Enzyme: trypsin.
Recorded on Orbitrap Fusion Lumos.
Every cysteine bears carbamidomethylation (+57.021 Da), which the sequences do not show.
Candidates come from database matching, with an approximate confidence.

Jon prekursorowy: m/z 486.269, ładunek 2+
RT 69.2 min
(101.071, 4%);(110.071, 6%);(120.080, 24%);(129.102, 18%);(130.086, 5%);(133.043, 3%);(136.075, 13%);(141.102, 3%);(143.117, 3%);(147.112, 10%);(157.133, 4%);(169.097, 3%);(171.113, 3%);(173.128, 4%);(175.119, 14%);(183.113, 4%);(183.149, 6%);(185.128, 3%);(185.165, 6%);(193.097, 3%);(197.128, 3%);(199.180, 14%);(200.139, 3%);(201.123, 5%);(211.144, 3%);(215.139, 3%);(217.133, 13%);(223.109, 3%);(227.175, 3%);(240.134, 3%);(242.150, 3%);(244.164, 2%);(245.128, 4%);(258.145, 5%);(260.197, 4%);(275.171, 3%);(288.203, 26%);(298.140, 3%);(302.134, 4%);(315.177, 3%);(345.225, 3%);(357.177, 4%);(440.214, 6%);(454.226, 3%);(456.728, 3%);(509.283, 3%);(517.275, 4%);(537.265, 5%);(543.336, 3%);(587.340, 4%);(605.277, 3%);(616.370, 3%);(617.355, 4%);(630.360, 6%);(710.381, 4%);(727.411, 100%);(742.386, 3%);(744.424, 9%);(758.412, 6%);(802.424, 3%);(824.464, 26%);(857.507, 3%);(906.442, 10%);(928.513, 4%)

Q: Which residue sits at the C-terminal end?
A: R = arginine.

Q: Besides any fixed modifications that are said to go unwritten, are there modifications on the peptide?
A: Nope.

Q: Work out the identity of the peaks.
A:
m/z 175.12: y1+ +R
m/z 288.20: y2+ +L
m/z 517.28: y4+ +ND
m/z 630.36: y5+ +I
m/z 727.41: y6+ +P
m/z 824.46: y7+ +P
m/z 245.13: b2+ +FP
m/z 710.38: y6-NH3+
m/z 217.13: a2+
m/z 183.15: internal PI-CO
m/z 211.14: internal PI
m/z 440.21: internal PIND
m/z 537.27: internal PPIND
m/z 120.08: imm(F)

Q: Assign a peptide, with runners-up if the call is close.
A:
1) FPPINDLR | 0.99

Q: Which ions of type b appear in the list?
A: b2.

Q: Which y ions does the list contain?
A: y1, y2, y4, y5, y6 and y7.

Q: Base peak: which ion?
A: The peak at m/z 727.411 is y6+: the last 6 residues (PINDLR), charge 1+.

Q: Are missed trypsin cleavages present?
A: None present.